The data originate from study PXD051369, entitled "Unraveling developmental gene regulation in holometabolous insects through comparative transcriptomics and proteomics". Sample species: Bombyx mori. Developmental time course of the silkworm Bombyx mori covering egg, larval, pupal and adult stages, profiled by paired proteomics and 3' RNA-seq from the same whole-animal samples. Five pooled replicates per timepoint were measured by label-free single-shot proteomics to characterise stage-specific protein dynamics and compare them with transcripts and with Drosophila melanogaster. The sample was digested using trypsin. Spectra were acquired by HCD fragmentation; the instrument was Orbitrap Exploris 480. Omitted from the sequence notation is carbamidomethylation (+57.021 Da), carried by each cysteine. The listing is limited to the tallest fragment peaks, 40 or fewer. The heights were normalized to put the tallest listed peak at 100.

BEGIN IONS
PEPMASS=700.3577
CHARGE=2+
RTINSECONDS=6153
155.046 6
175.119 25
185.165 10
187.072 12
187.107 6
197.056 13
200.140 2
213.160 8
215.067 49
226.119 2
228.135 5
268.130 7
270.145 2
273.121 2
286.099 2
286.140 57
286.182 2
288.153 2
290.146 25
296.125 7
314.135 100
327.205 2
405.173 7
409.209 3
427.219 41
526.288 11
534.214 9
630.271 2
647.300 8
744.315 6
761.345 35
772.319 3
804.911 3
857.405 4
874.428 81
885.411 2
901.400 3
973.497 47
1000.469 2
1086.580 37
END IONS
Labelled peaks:
m/z 175.119: y1
m/z 290.146: y2
m/z 405.173: y3
m/z 534.214: y4
m/z 647.300: y5
m/z 761.345: y6
m/z 874.428: y7
m/z 973.497: y8
m/z 1086.580: y9
m/z 215.067: b2
m/z 314.135: b3
m/z 427.219: b4
m/z 526.288: b5
m/z 273.121: y2-NH3
m/z 630.271: y5-NH3
m/z 744.315: y6-NH3
m/z 857.405: y7-NH3
m/z 197.056: b2-H2O
m/z 296.125: b3-H2O
m/z 409.209: b4-H2O
m/z 187.072: a2
m/z 286.140: a3
m/z 185.165: internal VL-CO
m/z 200.140: internal IN-CO
m/z 213.160: internal VL
m/z 228.135: internal IN
m/z 327.205: internal VIN
Ranked matches:
* [+42.0106]-DGVLVINIEDDR (medium)
Observed mass: 1398.701 Da